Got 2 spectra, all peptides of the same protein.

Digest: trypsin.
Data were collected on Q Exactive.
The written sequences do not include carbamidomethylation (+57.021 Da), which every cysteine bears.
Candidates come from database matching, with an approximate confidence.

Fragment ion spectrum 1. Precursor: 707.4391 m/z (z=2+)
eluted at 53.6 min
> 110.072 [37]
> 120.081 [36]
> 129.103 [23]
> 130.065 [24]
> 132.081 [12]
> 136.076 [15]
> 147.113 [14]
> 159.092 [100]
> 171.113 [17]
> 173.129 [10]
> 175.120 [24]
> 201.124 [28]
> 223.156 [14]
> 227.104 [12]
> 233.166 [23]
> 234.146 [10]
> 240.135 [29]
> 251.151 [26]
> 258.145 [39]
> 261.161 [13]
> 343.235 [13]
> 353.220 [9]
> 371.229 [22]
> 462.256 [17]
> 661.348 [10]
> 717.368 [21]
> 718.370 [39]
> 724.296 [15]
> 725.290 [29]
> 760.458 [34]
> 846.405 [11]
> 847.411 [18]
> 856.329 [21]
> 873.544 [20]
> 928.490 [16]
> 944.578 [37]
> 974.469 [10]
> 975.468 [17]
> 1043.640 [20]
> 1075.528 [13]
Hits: {"LGSLVAIGKLDLSK": "secure, 99%"}
Fragment assignments: y1 147.113; y2 234.146; y4 462.256; y7 760.458; y8 873.544; y9 944.578; y10 1043.640; b2 171.113; b3 258.145; b4 371.229; y1-H2O 129.103; b3-H2O 240.135; b4-H2O 353.220; a4 343.235

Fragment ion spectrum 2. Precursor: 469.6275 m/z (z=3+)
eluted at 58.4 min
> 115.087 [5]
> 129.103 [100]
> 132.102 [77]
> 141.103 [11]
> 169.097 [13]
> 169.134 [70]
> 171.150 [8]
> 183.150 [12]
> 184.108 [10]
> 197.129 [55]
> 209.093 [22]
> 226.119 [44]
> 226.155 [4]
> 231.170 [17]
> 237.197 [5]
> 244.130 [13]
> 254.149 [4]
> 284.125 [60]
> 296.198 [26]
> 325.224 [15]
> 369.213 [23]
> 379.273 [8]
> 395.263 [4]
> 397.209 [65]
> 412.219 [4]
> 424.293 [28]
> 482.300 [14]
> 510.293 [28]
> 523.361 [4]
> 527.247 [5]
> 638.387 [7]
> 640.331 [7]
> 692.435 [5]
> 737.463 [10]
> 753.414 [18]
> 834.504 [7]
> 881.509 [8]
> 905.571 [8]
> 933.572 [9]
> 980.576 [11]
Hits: {"DKPADLIKPVVVI": "secure, 99%"}
Fragment assignments: y1 132.102; y2 231.170; b2 244.130; b4 412.219; b5 527.247; b6 640.331; b7 753.414; b8 881.509; b12++ 638.387; b2-H2O 226.119; int PAD 284.125; int PVV 296.198; int KPV 325.224; int PVVV 395.263; int PADL 397.209; int KPVV 424.293; int PADLI 510.293

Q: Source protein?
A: NAD(P)-dependent alcohol dehydrogenase (adh, A0A0B7H1Q9, Treponema phagedenis).

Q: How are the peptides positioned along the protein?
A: LGSLVAIGKLDLSK (305-318), DKPADLIKPVVVI (339-351).

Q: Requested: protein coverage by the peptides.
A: In residues: 27 of 351, or 8%.